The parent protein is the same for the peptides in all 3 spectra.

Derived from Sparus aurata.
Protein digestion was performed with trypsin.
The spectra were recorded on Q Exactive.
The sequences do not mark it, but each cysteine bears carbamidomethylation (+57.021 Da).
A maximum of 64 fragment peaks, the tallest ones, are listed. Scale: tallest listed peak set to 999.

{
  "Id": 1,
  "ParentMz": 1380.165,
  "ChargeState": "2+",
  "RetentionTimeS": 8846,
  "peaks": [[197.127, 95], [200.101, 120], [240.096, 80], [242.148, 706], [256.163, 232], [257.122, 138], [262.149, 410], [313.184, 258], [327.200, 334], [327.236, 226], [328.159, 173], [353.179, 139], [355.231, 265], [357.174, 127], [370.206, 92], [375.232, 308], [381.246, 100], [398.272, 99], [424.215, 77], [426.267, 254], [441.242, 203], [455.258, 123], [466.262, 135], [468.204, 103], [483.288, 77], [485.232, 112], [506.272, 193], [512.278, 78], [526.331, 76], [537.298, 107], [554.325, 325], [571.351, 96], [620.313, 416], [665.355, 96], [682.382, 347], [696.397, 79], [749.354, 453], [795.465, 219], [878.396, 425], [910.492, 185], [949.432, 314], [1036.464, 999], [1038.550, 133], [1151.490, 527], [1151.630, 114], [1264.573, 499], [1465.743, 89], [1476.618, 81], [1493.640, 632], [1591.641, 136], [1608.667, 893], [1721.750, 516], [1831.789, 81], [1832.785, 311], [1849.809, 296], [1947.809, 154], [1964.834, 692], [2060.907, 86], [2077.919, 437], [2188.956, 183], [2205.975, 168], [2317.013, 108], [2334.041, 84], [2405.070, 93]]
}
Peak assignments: internal AQ = 200.10; b3 = 242.15; internal AAL = 256.16; internal QQ = 257.12; y2 = 262.15; internal LAQ = 313.18; internal AALA = 327.20; a4 = 327.24; internal AQQ = 328.16; b4 = 355.23; internal QLD = 357.17; internal QQL = 370.21; y3 = 375.23; a5 = 398.27; b5 = 426.27; internal LAQQ = 441.24; internal QQLD = 485.23; y4 = 506.27; a6 = 526.33; b6-NH3 = 537.30; b6 = 554.33; y5 = 620.31; b7-NH3 = 665.36; b7 = 682.38; y6 = 749.35; b8 = 795.47; y7 = 878.40; b9 = 910.49; y8 = 949.43; y9 = 1036.46; b10 = 1038.55; y10 = 1151.49; b11 = 1151.63; y11 = 1264.57; y13-NH3 = 1476.62; y13 = 1493.64; y14-NH3 = 1591.64; y14 = 1608.67; y15 = 1721.75; y16-H2O = 1831.79; y16-NH3 = 1832.79; y16 = 1849.81; y17-NH3 = 1947.81; y17 = 1964.83; y18-NH3 = 2060.91; y18 = 2077.92; y19-NH3 = 2188.96; y19 = 2205.98; y20-NH3 = 2317.01; y20 = 2334.04; y21 = 2405.07
Matches:
1. VAALAQQLDQLDNDLDSAEENMLSR (0.99)

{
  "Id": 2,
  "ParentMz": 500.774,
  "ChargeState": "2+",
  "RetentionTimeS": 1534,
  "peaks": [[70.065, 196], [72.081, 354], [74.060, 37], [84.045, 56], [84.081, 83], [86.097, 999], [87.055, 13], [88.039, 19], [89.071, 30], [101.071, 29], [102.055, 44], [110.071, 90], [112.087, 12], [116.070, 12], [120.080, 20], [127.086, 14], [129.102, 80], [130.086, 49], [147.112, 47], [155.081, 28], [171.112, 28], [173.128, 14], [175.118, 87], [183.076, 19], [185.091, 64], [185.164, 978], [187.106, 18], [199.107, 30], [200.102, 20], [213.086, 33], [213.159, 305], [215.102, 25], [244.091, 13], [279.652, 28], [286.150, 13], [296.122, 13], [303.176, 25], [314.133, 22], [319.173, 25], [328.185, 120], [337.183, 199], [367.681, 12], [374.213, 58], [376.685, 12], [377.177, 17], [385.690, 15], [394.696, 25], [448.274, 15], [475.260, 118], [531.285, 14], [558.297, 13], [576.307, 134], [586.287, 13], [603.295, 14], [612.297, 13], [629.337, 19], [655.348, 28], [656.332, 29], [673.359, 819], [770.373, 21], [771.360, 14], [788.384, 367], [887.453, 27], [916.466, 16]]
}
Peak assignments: immonium P = 70.07; immonium V = 72.08; immonium T = 74.06; immonium Q-NH3 = 84.05; immonium L/I = 86.10; immonium D = 88.04; immonium Q = 101.07; immonium R-NH3 = 112.09; internal PT-CO = 171.11; y1 = 175.12; internal DP-CO = 185.09; a2 = 185.16; internal VD-CO = 187.11; internal PT = 199.11; internal AQ = 200.10; internal DP = 213.09; b2 = 213.16; internal VD = 215.10; y5-H2O++ = 279.65; y2-NH3 = 286.15; internal DPT-H2O = 296.12; y2 = 303.18; internal DPT = 314.13; b3 = 328.19; y6++ = 337.18; y3 = 374.21; y7-H2O++ = 385.69; y7++ = 394.70; y4 = 475.26; y5-H2O = 558.30; y5 = 576.31; y6-H2O = 655.35; y6-NH3 = 656.33; y6 = 673.36; y7-H2O = 770.37; y7-NH3 = 771.36; y7 = 788.38; y8 = 887.45
Matches:
1. LVDPTTAQR (0.99)

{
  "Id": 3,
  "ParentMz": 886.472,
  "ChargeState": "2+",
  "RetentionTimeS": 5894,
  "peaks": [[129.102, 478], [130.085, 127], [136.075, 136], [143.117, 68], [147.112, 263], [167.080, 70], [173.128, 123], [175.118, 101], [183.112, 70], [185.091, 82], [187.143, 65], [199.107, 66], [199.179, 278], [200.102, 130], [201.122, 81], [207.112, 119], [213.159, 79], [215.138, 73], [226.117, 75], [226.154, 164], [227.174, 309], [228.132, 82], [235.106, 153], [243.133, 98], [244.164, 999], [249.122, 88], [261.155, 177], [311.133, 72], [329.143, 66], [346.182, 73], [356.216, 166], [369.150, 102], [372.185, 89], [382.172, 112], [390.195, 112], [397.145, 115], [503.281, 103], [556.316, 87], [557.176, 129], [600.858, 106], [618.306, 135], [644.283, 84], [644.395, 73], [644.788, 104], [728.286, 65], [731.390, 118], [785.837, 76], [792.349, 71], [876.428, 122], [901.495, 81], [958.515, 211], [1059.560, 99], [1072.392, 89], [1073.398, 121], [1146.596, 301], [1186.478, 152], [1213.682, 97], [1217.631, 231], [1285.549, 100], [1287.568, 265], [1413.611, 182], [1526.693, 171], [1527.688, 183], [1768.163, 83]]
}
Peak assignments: y1-H2O = 129.10; y1-NH3 = 130.09; y1 = 147.11; a2 = 199.18; b2 = 227.17; internal GGI = 228.13; y2 = 261.16; internal EAQ-H2O = 311.13; internal EAQ = 329.14; b3 = 356.22; y3-H2O = 372.19; y3 = 390.20; y4 = 503.28; y5 = 618.31; y6 = 731.39; y8 = 901.50; y9 = 958.52; y10 = 1059.56; y11 = 1146.60; y12 = 1217.63
Matches:
1. LLEAQASTGGIIDIENK (0.99)

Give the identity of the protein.
Envoplakin a (evpla, A0A671YGU6).